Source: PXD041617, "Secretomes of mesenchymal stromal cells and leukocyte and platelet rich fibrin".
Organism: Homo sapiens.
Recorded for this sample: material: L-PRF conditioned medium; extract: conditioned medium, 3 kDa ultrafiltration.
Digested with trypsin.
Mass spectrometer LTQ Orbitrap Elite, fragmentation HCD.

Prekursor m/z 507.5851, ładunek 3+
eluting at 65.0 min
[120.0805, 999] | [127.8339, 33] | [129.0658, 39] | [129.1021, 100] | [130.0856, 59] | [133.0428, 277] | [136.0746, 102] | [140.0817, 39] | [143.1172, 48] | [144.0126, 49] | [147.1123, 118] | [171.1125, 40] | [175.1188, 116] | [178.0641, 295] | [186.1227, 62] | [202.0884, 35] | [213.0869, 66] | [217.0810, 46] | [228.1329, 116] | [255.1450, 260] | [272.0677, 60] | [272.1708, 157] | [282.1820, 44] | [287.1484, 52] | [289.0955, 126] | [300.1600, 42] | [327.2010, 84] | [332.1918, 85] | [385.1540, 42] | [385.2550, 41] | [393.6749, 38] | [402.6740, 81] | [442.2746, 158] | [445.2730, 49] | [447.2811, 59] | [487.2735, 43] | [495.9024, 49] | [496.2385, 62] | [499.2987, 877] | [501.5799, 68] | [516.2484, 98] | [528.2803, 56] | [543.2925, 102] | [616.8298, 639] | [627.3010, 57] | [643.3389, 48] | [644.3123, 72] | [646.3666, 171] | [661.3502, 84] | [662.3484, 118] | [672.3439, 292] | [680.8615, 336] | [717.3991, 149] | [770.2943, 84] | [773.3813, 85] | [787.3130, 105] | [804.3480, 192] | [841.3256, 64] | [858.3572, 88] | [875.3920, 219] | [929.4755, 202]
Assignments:
ion	m/z
y1	175.1188
y2	272.1708
y3	385.2550
y4	442.2746
y5	499.2987
y6	646.3666
y7	717.3991
y9	929.4755
y10++	543.2925
y11++	616.8298
y12++	680.8615
b2	289.0955
b6	804.3480
b6++	402.6740
b7	875.3920
y2-NH3	255.1450
y12-NH3++	672.3439
b2-NH3	272.0677
b6-NH3	787.3130
b6-H2O++	393.6749
b7-NH3	858.3572
a1	133.0428
prec-H2O+++	501.5799
internal-GL-CO	143.1172
internal-GL	171.1125
internal-PD	213.0869
internal-GGL	228.1329
imm. F	120.0805
Candidate sequences:
- C[+57.0215]QFRPDAFGGLPR: secure
Mods: carbamidomethylation on C1; Calculated mass: 1519.7354 Da; Species: Homo sapiens; Stretches of unproven order: P5-D6